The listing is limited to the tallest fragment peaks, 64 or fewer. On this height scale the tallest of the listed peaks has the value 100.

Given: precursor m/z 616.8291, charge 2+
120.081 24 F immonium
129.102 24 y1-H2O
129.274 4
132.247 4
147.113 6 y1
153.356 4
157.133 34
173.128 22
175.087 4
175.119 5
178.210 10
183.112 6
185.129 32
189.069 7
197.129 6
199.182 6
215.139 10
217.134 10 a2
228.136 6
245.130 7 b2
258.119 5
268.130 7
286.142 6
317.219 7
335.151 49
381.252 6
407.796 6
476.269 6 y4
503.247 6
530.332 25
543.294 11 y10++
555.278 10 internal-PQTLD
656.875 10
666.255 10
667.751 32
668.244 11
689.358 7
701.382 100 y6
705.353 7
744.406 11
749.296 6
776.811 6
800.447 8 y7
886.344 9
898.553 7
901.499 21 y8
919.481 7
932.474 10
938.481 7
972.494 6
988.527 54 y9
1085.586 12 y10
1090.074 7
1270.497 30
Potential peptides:
* FPSTVPQTLDK, probability 99%
Elemental formula: C56H89N13O18; Precursor error: -1.0 ppm; Cleavages seen: 7 of 10; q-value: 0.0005; Residues the ladder does not order: P6-Q7, T8-D10

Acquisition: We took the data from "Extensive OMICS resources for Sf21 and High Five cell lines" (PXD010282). The study covers Spodoptera frugiperda and Trichoplusia ni. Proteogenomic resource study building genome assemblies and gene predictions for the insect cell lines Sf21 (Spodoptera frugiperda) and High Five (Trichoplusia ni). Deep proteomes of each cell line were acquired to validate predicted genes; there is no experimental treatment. The sample: strain: High Five; material: cells; extract: tryptic peptides, high pH reversed-phase prefractionated; method: MaxQuant Andromeda peak list, HCD FTMS. Proteolysis was carried out with trypsin. Multiply charged fragments may be listed at their singly charged m/z, since the data were charge-deconvoluted.